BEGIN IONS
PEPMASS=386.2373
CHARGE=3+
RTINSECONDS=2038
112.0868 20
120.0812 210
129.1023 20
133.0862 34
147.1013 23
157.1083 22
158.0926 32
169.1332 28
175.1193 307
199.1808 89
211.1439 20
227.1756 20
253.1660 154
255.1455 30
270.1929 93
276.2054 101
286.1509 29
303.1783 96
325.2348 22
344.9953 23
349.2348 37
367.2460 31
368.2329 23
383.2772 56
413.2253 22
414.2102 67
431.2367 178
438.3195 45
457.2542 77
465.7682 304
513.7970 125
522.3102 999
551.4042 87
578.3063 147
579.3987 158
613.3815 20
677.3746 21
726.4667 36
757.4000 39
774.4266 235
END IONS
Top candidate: ILRPVFQQR
Match probability: 99%
Elemental formula: C53H89N17O12
Monoisotopic mass: 1155.6877 Da
Precursor mass error: +2.1 ppm
Bond coverage: 8 of 8
Protein: Dynein light chain Tctex-type protein 2B (DYNLT2B, Q8WW35)
Protein positions: 30-38
What each peak is:
- 112.0868: Imm-R-NH3
- 120.0812: Imm-F
- 157.1083: y1-H2O+
- 158.0926: y1-NH3+
- 175.1193: y1+
- 199.1808: a2+
- 227.1756: b2+
- 270.1929: int(LR)
- 286.1509: y2-NH3+
- 303.1783: y2+
- 367.2460: int(LRP)
- 383.2772: b3+
- 413.2253: y3-H2O+
- 414.2102: y3-NH3+
- 431.2367: y3+
- 457.2542: y7-NH3++
- 465.7682: y7++
- 513.7970: y8-NH3++
- 522.3102: y8++
- 551.4042: a5+
- 578.3063: y4+
- 579.3987: b5+
- 677.3746: y5+
- 726.4667: b6+
- 757.4000: y6-NH3+
- 774.4266: y6+

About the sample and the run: Sampled organism(s): Homo sapiens. Fragmentation = HCD.